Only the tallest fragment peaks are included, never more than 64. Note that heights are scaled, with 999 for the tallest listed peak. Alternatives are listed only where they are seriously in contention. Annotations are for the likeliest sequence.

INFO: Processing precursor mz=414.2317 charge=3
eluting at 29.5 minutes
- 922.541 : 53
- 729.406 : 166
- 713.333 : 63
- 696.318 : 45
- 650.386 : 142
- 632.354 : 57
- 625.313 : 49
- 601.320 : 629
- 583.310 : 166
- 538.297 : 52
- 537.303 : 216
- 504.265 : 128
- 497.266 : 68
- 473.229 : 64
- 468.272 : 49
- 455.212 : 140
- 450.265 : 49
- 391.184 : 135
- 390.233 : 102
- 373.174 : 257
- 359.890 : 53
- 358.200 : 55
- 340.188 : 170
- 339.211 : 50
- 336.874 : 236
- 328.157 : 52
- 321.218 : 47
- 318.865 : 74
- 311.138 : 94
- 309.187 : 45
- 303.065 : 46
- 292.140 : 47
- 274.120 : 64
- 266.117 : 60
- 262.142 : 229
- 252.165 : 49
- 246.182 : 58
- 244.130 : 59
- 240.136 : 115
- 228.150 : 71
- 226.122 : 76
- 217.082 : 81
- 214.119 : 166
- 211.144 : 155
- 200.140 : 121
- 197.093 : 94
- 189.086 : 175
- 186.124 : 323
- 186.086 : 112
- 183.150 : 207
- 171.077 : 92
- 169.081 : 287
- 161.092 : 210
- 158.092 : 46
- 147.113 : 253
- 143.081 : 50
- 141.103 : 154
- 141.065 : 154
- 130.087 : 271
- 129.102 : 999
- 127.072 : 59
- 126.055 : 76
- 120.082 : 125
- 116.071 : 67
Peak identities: 147.113 [y1], 262.142 [y2], 391.184 [y3], 504.265 [y4], 601.320 [y5], 729.406 [y6], 186.086 [b2], 129.102 [y1-H2O], 130.087 [y1-NH3], 244.130 [y2-H2O], 373.174 [y3-H2O], 583.310 [y5-H2O], 158.092 [a2], 340.188 [PLE internal], 455.212 [PLED internal]
ID: ANVNIKPLEDK
ID confidence: 90%
Modifications: none | Molecular formula: C54H93N15O18 | Calculated mass: 1239.6823 Da | Precursor error: -7.3 ppm | Bonds covered: 7 of 10

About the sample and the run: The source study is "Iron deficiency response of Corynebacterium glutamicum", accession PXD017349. Origin (species): Corynebacterium glutamicum ATCC 13032. Recorded for this sample: strain: ATCC 13032; genotype: wild type; material: cells; medium: glucose minimal medium; time: late exponential phase; treatment: regular iron; dose: 36 µM iron. Protein cleavage by trypsin. The instrument in this experiment was TripleTOF 6600.